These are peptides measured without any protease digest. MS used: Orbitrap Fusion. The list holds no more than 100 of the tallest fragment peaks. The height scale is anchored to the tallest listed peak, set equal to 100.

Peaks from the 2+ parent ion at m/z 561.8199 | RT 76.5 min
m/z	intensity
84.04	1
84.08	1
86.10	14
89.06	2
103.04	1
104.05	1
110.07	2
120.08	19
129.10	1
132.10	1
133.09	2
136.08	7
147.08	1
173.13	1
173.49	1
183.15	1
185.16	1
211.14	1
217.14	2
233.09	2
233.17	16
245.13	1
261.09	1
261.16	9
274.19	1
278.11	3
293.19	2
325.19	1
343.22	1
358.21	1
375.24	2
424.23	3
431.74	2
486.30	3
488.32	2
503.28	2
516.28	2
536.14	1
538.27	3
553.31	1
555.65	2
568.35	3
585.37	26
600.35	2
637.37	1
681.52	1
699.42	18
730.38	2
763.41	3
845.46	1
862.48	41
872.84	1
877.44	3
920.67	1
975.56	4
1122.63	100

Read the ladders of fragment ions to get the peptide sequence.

Precursor neutral mass is 1121.625 Da (m/z 561.8199, charge state 2+).

y series, reading in from the C-terminus, initial value water plus a proton (19.018):
y2 274.19: +255.17 = a gap, perhaps R + V
y3 375.24: +101.05 = T
y4 488.32: +113.08 = L/I
y5 585.37: +97.05 = P
y6 699.42: +114.05 = N
y7 862.48: +163.06 = Y
y8 975.56: +113.08 = L/I
The whole peptide (MH+) lies 147.07 above the last y ion, matching F

For the b series, read from the N-terminus and start from a proton (1.007):
b2 261.16: +260.15 = a gap, perhaps F + L/I
b3 424.23: +163.07 = Y
b4 538.27: +114.04 = N

From these steps alone: FLYNPLT[255.17]. Read L as L or I.

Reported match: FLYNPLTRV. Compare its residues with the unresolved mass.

255.17 = RV (calculated 255.170)
The peptide's calculated mass is 1121.623 Da.

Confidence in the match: almost certain
Peak identities: [(86.10, "imm. L/I"), (120.08, "imm. F"), (136.08, "imm. Y"), (183.15, "internal-PL-CO"), (211.14, "internal-PL"), (233.17, "a2"), (261.16, "b2"), (274.19, "y2"), (278.11, "internal-YN"), (293.19, "y5++"), (325.19, "internal-NPL"), (358.21, "y3-NH3"), (375.24, "y3"), (424.23, "b3"), (431.74, "y7++"), (488.32, "y4"), (503.28, "b8++"), (538.27, "b4"), (553.31, "precursor-NH3++"), (568.35, "y5-NH3"), (585.37, "y5"), (699.42, "y6"), (845.46, "y7-NH3"), (862.48, "y7"), (975.56, "y8"), (1122.63, "precursor")]